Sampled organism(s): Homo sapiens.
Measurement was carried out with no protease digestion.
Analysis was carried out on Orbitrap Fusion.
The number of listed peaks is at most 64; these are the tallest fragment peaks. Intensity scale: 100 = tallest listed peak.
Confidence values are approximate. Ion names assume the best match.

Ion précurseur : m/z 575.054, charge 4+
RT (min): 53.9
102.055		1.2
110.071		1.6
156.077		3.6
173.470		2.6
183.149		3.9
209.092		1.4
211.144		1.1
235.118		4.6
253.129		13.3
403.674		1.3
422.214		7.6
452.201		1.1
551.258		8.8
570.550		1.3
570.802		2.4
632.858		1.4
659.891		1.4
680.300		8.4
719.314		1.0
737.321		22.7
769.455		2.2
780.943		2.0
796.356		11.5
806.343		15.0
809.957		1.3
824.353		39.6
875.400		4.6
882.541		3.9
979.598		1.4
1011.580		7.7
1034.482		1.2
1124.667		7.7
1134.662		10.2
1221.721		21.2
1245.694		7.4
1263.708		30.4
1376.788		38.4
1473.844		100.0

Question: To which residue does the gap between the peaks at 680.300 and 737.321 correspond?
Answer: A gap of 57.021 fits glycine (G), residue mass 57.021.

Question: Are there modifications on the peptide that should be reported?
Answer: Affirmative: cyclisation to pyroglutamate on the N-terminus.

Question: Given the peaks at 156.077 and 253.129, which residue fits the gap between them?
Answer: The two peaks differ by 97.052; this matches proline (P), residue mass 97.053.

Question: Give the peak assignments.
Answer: y1 +H (156.077) | y2 +P (253.129) | y9 (1134.662) | y10 +E (1263.708) | y11 +L (1376.788) | y12 +P (1473.844) | y13^2 +S (780.943) | b2 +(pyro)-QP (209.092) | b4 +GR (422.214) | b5 +E (551.258) | b6 +E (680.300) | b7 +G (737.321) | b8 +S (824.353) | b10 +PL (1034.482) | y2-H2O (235.118) | y10-H2O (1245.694) | b7-H2O (719.314) | b8-H2O (806.343) | b8-H2O^2 (403.674) | b9-H2O^2 (452.201) | a8 (796.356) | precursor-H2O^4 (570.550) | precursor-NH3^4 (570.802) | int PL-CO (183.149) | int PL (211.144) | immonium E (102.055) | immonium H (110.071)

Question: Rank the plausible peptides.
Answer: {"(pyro)-QPGREEGSPLELERLKLEPH": "99%"}

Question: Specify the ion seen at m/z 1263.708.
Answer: The signal at m/z 1263.708 corresponds to y10, namely the last 10 residues (ELERLKLEPH), charge 1+.

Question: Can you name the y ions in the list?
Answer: y1, y2, y9, y10, y11, y12 and y13.

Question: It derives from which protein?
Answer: Amino acid transporter heavy chain SLC3A2 (SLC3A2, P08195), residues 600 to 619.

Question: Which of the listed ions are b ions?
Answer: b2, b4, b5, b6, b7, b8 and b10.